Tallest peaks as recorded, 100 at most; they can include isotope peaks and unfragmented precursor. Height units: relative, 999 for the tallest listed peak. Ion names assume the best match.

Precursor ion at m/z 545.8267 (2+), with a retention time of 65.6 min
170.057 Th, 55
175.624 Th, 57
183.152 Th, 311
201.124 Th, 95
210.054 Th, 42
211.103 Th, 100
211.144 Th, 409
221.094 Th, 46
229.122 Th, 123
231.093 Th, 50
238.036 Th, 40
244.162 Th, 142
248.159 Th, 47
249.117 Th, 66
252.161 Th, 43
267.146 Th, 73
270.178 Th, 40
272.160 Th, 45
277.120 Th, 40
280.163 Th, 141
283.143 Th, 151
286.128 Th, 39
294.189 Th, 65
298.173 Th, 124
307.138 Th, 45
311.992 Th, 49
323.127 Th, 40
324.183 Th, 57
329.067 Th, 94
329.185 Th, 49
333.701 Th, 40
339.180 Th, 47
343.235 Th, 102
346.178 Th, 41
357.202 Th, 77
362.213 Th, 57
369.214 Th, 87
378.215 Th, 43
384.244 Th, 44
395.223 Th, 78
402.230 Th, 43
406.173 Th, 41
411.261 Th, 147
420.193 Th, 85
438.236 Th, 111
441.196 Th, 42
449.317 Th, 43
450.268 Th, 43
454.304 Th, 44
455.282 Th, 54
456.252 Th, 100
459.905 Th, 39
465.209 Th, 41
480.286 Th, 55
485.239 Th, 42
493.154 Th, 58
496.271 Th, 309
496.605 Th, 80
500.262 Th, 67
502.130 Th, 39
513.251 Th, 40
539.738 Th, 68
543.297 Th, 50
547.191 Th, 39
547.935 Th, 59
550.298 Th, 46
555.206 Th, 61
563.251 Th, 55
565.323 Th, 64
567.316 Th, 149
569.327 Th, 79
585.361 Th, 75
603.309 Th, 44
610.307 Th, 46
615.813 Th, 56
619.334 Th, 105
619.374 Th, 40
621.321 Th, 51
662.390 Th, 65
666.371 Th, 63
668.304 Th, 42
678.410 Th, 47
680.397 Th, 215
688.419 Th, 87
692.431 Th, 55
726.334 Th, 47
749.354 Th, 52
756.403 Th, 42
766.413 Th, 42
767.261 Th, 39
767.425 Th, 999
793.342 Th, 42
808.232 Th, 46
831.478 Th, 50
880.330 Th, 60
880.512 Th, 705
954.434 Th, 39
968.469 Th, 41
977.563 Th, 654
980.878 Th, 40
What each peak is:
y7	767.425
y8	880.512
y9	977.563
b2	211.144
a2	183.152
y4	496.271
y6	680.397
y5	567.316
b4	411.261
internal-PIS-H2O	280.163
internal-PIS	298.173
internal-IS	201.124
y3	395.223
y6-H2O	662.390
y9-H2O++	480.286
b7-H2O	678.410
y5-NH3	550.298
internal-SLA	272.160
Call: LPISLATTFK 0.99
Molecular formula: C52H87N11O14
Calculated monoisotopic mass: 1089.6434 Da
Share of listed intensity explained: 49%
Cleavages seen: 7 of 9
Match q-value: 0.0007
Cleavage: one end was not made by the enzyme
Order taken from the database: T8-K10

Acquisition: This one is from Rattus norvegicus. Protein cleavage by trypsin. The spectra were recorded on impact II.